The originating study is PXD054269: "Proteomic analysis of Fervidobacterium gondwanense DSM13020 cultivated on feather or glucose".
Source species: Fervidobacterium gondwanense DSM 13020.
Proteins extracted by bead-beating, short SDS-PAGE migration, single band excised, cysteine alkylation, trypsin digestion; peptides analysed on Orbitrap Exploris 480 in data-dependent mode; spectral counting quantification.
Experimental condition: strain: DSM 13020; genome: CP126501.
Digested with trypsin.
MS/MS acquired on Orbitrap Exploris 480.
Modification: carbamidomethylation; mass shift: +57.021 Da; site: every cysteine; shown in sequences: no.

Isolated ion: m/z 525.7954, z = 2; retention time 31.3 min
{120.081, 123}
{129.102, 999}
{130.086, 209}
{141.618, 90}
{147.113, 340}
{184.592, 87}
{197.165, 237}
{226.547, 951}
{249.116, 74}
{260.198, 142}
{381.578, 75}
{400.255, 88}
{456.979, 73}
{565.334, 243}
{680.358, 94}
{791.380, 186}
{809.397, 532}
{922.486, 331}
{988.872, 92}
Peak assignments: y(1) 147.113; y(2) 260.198; y(5) 565.334; y(6) 680.358; y(7) 809.397; y(8) 922.486; b(7) 791.380; y(1)-H2O 129.102; y(1)-NH3 130.086; y(4)-H2O 400.255; F immonium 120.081
ID: KIEDFGTIK
Match confidence: almost certain
Modified residues: none
Formula: C48H79N11O15
Mass error: +0.5 ppm
Intensity explained: 66%
Bond coverage: 6 of 8
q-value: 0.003
Protein: Phosphoglucomutase (SAMN02745226_01092, A0A1M7SMK2)
Protein positions: 180-188